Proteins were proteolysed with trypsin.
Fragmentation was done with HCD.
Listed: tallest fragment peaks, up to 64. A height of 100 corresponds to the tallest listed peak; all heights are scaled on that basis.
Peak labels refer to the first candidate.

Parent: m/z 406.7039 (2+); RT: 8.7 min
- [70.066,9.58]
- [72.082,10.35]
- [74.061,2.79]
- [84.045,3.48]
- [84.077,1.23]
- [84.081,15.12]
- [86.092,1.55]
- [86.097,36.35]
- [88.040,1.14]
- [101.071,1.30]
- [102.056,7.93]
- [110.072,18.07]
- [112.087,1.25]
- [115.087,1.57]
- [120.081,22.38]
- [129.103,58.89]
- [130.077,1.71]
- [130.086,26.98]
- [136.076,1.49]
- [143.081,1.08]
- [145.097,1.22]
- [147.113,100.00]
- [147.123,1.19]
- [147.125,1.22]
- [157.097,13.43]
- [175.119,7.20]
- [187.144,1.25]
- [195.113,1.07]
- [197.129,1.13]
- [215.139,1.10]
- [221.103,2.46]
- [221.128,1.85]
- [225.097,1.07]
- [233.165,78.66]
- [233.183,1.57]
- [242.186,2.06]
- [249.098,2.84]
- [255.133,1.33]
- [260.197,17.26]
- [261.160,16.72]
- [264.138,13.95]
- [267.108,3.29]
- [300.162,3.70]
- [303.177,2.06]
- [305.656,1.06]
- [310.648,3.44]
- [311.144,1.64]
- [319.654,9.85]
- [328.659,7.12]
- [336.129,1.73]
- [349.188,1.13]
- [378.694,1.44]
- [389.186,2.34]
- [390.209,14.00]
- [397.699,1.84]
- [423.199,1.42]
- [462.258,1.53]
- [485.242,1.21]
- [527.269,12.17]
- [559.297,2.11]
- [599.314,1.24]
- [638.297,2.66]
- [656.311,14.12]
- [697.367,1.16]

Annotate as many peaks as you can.
129.103 = a2; 110.072 = imm H; 656.311 = y5; 390.209 = y3; 264.138 = y4(2+); 157.097 = b2; 527.269 = y4; 72.082 = imm V; 102.056 = imm E; 175.119 = y1; 328.659 = y5(2+); 84.045 = imm E-H2O; 303.177 = y2; 397.699 = parent-H2O(2+); 423.199 = b4; 255.133 = y4-H2O(2+); 101.071 = imm Q; 112.087 = imm R-NH3

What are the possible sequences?
GVEHSQR
Confidence in the match: 0.98